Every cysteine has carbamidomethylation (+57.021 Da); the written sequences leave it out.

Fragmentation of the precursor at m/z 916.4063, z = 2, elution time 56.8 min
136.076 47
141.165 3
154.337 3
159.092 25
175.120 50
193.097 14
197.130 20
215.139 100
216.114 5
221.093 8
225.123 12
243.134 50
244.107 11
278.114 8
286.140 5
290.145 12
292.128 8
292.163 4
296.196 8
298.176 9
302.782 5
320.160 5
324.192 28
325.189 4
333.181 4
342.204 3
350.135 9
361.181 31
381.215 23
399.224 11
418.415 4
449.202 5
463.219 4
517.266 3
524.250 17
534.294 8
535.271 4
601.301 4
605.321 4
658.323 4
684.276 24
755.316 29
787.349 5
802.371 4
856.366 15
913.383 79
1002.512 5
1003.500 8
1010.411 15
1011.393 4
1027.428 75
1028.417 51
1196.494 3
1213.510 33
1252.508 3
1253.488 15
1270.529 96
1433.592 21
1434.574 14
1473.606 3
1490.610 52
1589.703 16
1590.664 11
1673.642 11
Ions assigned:
m/z 175.12: y_1 +R
m/z 290.15: y_2 +D
m/z 361.18: y_3 +A
m/z 524.25: y_4 +Y
m/z 684.28: y_5 +C
m/z 755.32: y_6 +A
m/z 856.37: y_7 +T
m/z 913.38: y_8 +G
m/z 1027.43: y_9 +N
m/z 1213.51: y_10 +W
m/z 1270.53: y_11 +G
m/z 1433.59: y_12 +Y
m/z 1490.61: y_13 +G
m/z 1589.70: y_14 +V
m/z 243.13: b_2 +EI
m/z 342.20: b_3 +V
m/z 399.22: b_4 +G
m/z 1010.41: y_9-17
m/z 1196.49: y_10-17
m/z 1252.51: y_11-18
m/z 1253.49: y_11-17
m/z 1473.61: y_13-17
m/z 225.12: b_2-18
m/z 324.19: b_3-18
m/z 381.22: b_4-18
m/z 601.30: b_6-18
m/z 215.14: a_2
m/z 193.10: int(GY-28)
m/z 216.11: int(GW-28)
m/z 221.09: int(GY)
m/z 244.11: int(GW)
m/z 278.11: int(GYG)
m/z 320.16: int(VGY)
m/z 350.14: int(YAD)
m/z 136.08: imm. Y
m/z 159.09: imm. W
Proposed peptide: EIVGYGWNGTACYADR
Match probability: 99%
Lower-ranked matches: none found
Modifications: only the fixed ones
Theoretical neutral mass: 1830.7995 Da
Precursor mass error: -0.8 ppm
Share of listed intensity explained: 81%
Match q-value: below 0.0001
Source protein: Cytochrome c oxidase subunit 4 (COX4, Q9VIQ8)
Residues: 40-55
Organism: Drosophila melanogaster
Measured neutral mass: 1830.798 Da

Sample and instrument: The sample was prepared from Drosophila melanogaster. Sample details: material: flight muscle. The peptides result from digestion with trypsin. Fragmentation was carried out by HCD, with Q Exactive HF as the instrument.